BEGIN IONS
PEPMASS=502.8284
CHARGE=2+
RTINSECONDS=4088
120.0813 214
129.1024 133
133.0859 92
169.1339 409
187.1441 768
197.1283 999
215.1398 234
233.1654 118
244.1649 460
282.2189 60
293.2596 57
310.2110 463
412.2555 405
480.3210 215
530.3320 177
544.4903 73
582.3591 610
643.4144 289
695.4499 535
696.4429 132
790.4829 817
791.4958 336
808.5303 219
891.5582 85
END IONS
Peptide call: [Delta:H(2)C(2)]-LGLLGLPAPK
Reliability: fairly high
Mods: an acetaldehyde adduct on the N-terminus
Monoisotopic mass: 1003.6430 Da
Error: -0.8 ppm
Intensity explained: 61%
Cleavages seen: 6 of 9
Taxon: Homo sapiens
Stretches of unproven order: L1-G2, P7-A8, P9-K10
Assigned peaks:
129.1024	y1-H2O
169.1339	a2
197.1283	b2
244.1649	y2
282.2189	a3
310.2110	b3
412.2555	y4
480.3210	b5
582.3591	y6
695.4499	y7
791.4958	y8-NH3
808.5303	y8

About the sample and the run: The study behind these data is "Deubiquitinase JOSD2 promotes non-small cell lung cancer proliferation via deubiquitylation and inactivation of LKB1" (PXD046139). The sample was obtained from Homo sapiens. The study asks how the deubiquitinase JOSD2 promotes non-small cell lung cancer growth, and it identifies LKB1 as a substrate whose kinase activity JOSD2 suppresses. Conditions of this sample: material: cell lysate affinity pull-down. Digestion was done with trypsin. Mass spectrometer: Q Exactive Plus. Fragmentation method: HCD.